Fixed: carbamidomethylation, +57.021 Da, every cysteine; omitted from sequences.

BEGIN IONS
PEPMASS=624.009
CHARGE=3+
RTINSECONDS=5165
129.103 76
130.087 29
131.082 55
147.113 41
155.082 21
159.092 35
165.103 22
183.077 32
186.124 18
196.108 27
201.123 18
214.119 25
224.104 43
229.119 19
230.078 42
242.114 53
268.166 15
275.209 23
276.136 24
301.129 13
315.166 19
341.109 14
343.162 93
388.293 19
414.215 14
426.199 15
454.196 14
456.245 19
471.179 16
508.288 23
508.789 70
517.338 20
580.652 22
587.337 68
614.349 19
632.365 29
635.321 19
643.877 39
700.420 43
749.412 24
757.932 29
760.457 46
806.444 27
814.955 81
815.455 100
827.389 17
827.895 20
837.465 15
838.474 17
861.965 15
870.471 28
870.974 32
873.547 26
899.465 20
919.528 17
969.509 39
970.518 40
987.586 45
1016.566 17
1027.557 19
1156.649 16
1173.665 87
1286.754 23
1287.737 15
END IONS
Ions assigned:
mz,ion
815.455,y13++ isotope
343.162,int. NDL
1173.665,y9
814.955,y13++
129.103,y1-H2O
587.337,y9++
242.114,b2
760.457,y6
987.586,y8
224.104,b2-H2O
700.420,y11++
230.078,int. ND
147.113,y1
643.877,y10++
159.092,imm W
870.974,y14-NH3++ isotope
130.087,y1-NH3
632.365,y5
757.932,y12++
870.471,y14-NH3++
806.444,y13-NH3++
873.547,y7
214.119,a2
1286.754,y10
275.209,y2
517.338,y4
229.119,int. DL
614.349,y5-H2O
456.245,int. NDLI
388.293,y3
201.123,int. DL-CO
471.179,b4
1156.649,y9-NH3
414.215,int. IWN
301.129,int. WN
Peptide call: [+42.0106]-AQNDLIWNIKDELKK - 0.99
Chemical formula: C84H136N22O26; Theoretical neutral mass: 1868.9996 Da; Bond coverage: 13 of 14; Protein match: Poly [ADP-ribose] polymerase 1 (PARP1, P09874); Location: 240-254; Organism: Homo sapiens; Observed mass: 1869.005 Da; Stretches of unproven order: A1-Q2

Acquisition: Organism: Homo sapiens. Recorded for this sample: treatment: SP1 motif DNA; method: label-free. Proteins were digested with trypsin. The method of fragmentation was HCD.